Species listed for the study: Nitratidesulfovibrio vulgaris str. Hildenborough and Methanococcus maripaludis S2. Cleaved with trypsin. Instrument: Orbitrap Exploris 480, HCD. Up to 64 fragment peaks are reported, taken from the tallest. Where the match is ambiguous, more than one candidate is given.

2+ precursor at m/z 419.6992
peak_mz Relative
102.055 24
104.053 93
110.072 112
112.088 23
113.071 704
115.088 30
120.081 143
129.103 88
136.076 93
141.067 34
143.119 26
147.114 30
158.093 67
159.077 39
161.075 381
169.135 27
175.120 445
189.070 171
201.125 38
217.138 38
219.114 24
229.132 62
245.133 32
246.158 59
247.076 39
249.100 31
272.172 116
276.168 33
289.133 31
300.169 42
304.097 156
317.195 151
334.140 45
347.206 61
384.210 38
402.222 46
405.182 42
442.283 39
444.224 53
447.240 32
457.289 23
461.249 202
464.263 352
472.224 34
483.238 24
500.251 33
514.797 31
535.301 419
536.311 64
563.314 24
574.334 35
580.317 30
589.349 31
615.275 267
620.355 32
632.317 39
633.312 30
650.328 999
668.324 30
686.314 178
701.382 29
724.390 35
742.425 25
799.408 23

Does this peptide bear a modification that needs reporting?
Modifications to report: none.

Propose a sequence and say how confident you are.
* GMDAFAAR [0.99]

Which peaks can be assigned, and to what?
- imm(M), 104.053
- imm(R-NH3), 112.088
- imm(F), 120.081
- y1-NH3, 158.093
- a2, 161.075
- y1, 175.120
- b2, 189.070
- int. AF, 219.114
- y2-NH3, 229.132
- y2, 246.158
- int. MD, 247.076
- y3-NH3, 300.169
- b3, 304.097
- y3, 317.195
- int. DAF, 334.140
- y4-NH3, 447.240
- y4, 464.263
- y5, 535.301
- y6-H2O, 632.317
- y6, 650.328
Further peaks fit a co-eluting peptide: DRVEDALNATR (3+), giving y2 276.168, y3 347.206, y4 461.249, b4 500.251, y5 574.334, b5 615.275, b6 686.314